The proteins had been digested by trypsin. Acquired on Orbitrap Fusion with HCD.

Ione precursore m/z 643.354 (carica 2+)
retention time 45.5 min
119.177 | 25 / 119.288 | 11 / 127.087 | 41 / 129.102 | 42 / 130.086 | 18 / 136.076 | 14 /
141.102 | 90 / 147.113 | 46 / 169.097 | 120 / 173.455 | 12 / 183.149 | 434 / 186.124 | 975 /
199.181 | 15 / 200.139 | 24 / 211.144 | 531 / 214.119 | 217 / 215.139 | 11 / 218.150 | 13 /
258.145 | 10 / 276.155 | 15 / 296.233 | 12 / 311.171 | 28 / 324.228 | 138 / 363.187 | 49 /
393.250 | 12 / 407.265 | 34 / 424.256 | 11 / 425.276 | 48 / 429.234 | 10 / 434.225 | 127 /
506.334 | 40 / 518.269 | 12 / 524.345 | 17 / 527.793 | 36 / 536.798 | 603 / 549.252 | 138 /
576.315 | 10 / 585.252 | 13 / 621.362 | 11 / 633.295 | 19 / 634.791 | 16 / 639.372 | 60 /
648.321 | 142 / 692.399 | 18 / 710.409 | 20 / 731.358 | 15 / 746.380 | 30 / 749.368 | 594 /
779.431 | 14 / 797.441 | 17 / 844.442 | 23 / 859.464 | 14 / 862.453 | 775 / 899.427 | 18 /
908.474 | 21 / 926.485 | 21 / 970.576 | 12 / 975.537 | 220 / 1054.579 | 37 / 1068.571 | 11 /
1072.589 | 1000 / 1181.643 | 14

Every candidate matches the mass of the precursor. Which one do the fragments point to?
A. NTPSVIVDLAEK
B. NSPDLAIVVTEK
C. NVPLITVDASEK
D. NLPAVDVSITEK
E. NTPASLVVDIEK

Candidate C. In terms of matched b and y ions, the counts are 2 for A, 2 for B, 14 for C, 2 for D and 2 for E.

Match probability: 0.99
Matched peaks:
147.11,y1
276.16,y2
363.19,y3
434.23,y4
549.25,y5
648.32,y6
749.37,y7
862.45,y8
975.54,y9
1072.59,y10
536.80,y10^2
214.12,b2
311.17,b3
424.26,b4
129.10,y1-H2O
130.09,y1-NH3
258.15,y2-H2O
731.36,y7-H2O
844.44,y8-H2O
1054.58,y10-H2O
527.79,y10-H2O^2
621.36,b6-NH3
186.12,a2
183.15,internal-PL-CO
211.14,internal-PL
215.14,internal-IT
324.23,internal-PLI
425.28,internal-PLIT
429.23,internal-ITVD
524.35,internal-PLITV
639.37,internal-PLITVD